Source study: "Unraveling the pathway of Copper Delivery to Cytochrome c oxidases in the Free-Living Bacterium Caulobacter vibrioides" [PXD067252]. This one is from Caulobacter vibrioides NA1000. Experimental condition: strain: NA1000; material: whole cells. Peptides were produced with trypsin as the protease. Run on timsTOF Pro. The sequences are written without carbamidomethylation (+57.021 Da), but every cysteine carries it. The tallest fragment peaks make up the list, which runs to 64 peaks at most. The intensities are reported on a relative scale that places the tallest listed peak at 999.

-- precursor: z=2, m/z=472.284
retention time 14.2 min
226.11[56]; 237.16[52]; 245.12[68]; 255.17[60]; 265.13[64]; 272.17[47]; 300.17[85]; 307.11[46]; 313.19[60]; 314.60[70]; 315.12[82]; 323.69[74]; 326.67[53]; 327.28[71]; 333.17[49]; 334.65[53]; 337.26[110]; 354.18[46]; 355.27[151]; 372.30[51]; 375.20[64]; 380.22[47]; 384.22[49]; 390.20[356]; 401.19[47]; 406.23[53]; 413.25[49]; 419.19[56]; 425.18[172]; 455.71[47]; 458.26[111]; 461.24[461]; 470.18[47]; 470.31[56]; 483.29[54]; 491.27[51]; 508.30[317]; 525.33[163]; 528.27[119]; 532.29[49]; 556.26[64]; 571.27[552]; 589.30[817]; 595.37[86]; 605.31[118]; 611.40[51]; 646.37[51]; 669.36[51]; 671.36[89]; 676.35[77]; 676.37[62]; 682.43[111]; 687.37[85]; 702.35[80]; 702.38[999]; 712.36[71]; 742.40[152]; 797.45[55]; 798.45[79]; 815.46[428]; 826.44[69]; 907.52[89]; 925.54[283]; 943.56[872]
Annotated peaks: 333.17 [y3+ +ADK], 390.20 [y4+ +G], 461.24 [y5+ +A], 589.30 [y6+ +Q], 702.38 [y7+ +I], 815.46 [y8+ +L], 355.27 [b3+ +KLI], 682.43 [b7+], 797.45 [b8+ +D], 798.45 [y8-NH3+], 337.26 [b3-H2O+], 327.28 [a3+], 943.56 [precursor+]
ID: KLIQAGADK
Chance of being right: 99%
Intensity explained: 50%
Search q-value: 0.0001
Protein: Potassium channel protein (CCNA_01688, A0A0H3CA15)
Protein positions: 224-232
Organism: Caulobacter vibrioides